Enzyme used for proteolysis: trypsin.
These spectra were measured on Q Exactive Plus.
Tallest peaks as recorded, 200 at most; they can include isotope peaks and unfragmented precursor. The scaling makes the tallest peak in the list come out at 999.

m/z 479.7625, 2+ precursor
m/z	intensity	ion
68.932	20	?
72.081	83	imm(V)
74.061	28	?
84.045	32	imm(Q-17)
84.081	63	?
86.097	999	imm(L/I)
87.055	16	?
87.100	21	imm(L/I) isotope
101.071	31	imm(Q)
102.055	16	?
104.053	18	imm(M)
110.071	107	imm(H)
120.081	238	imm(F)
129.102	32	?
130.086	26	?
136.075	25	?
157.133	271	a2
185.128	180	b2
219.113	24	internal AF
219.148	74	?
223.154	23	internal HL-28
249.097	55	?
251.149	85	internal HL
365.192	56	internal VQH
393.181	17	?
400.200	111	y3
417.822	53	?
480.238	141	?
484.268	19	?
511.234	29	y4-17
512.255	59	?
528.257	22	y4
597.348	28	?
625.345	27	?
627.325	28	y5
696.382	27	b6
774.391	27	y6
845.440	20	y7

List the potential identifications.
IAFVQHLM - secure

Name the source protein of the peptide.
Biotin--protein ligase (hlcs.L, A0A1L8HCG6), residues 666 to 673.